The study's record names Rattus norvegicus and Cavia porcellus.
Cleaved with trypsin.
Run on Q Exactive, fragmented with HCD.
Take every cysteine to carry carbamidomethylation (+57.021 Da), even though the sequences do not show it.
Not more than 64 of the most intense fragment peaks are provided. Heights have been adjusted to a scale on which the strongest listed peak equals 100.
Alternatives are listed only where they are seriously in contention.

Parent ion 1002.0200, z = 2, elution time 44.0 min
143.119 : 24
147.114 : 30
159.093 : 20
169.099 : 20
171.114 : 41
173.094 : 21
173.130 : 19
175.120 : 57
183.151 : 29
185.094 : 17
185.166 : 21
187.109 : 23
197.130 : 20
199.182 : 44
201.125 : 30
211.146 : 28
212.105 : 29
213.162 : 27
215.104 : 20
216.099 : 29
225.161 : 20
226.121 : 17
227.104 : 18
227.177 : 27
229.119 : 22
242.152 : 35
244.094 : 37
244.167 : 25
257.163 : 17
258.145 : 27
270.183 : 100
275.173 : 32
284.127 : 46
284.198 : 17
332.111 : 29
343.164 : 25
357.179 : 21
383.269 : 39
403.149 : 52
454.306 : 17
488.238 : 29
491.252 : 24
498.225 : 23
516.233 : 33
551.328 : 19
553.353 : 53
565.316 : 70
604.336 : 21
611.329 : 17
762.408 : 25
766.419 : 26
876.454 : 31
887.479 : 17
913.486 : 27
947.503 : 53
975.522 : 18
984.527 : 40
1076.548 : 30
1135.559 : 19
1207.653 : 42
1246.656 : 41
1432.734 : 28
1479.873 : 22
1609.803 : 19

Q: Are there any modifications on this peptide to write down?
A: None to report.

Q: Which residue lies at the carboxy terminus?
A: K = lysine.

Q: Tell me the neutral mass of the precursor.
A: 2002.025 Da, which is the difference m/z − 1.00728 multiplied by 2.

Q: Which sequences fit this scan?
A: ATDDIIVNWVNGTLSEAGK
Probability: 99%

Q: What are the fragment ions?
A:
403.149: b4
516.233: b5
275.173: y3
876.454: y9
147.114: y1
488.238: a5
258.145: y3-NH3
762.408: y8
491.252: y5
187.109: y2-NH3
498.225: b5-H2O
604.336: y6
173.094: b2
159.093: imm W
975.522: y10
257.163: y3-H2O
Probable co-eluting peptide: LIQDVWGIEGPIDAAFTR (2+, m/z 1001.04): y1 175.120, b2 227.177, y5 565.316, y9 947.503, y10 1076.548, y12 1246.656, y13 1432.734